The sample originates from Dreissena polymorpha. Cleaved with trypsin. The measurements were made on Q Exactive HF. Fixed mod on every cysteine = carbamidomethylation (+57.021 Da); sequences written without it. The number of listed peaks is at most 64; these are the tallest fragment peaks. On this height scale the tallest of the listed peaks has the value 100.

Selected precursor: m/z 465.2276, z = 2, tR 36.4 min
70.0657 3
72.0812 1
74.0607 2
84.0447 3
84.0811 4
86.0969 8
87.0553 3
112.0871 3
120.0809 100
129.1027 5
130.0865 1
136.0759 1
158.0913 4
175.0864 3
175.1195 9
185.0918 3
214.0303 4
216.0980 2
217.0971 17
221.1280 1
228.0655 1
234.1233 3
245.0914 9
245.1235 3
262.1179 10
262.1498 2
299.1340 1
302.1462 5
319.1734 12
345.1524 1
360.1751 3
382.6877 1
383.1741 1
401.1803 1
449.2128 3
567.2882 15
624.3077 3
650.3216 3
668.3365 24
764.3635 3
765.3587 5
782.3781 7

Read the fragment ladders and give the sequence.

For the precursor at m/z 465.2276 in charge state 2+, the neutral mass is 928.441 Da.

y series (read from the C-terminus; start 19.018, water plus a proton):
y1 175.1195: +156.1017 = R
y2 262.1498: +87.0303 = S
y3 319.1734: +57.0236 = G
y5 567.2882: +248.1148 = a gap, perhaps F + T
y6 668.3365: +101.0483 = T
y7 782.3781: +114.0416 = N
What is left from the last y ion to MH+: 147.07 = F

The steps fix FNT(248.1148 Da)GSR, where a mass stands for residues that they leave open.

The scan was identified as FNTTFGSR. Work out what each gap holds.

TF weighs 248.116, for the gap of 248.1148.
Its calculated mass is 928.440 Da, and the precursor gives 928.441.

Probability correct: 0.99
Peak identities: 175.12 y1; 262.15 y2; 319.17 y3; 567.29 y5; 668.34 y6; 782.38 y7; 262.12 b2; 158.09 y1-NH3; 245.12 y2-NH3; 302.15 y3-NH3; 449.21 y4-NH3; 650.32 y6-H2O; 764.36 y7-H2O; 765.36 y7-NH3; 382.69 y7-H2O²⁺; 383.17 y7-NH3²⁺; 245.09 b2-NH3; 345.15 b3-H2O; 234.12 a2; 216.10 internal NT; 74.06 immonium T; 87.06 immonium N; 112.09 immonium R-NH3; 120.08 immonium F